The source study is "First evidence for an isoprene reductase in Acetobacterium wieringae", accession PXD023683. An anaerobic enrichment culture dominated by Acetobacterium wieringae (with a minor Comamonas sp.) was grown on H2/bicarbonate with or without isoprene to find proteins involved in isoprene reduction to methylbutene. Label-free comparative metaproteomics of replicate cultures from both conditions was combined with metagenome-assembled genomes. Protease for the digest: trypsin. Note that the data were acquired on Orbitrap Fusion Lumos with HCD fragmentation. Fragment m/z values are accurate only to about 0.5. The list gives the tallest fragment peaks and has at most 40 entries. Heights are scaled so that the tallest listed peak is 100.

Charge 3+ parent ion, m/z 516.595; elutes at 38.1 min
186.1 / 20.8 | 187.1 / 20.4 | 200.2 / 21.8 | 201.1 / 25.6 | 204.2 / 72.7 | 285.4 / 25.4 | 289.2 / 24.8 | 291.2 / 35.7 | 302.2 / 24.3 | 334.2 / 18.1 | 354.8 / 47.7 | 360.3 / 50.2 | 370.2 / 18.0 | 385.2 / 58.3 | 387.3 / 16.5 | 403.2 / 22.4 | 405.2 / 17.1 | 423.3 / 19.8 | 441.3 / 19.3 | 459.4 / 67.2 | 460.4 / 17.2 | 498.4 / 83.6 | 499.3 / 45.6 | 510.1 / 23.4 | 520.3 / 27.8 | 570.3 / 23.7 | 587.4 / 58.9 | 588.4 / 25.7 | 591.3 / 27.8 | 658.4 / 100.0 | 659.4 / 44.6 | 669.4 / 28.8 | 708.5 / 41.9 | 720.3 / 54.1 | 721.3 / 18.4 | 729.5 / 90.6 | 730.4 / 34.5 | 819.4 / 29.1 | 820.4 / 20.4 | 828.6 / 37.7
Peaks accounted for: 289.2: y3, 360.3: y4, 459.4: y5, 587.4: y6, 658.4: y7, 729.5: y8, 828.6: y9, 302.2: b3, 520.3: b5, 591.3: b6, 720.3: b7, 819.4: b8, 200.2: y2-H2O, 441.3: y5-H2O, 570.3: y6-NH3, 460.4: y5 isotope, 588.4: y6 isotope, 659.4: y7 isotope, 721.3: b7 isotope, 730.4: y8 isotope
Ranking:
1) ADDFAAEVAAQVAAAK | 0.99
PTMs: none
Intensity explained: 55%
Bonds covered: 10 of 15
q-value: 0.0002
Observed mass: 1546.763 Da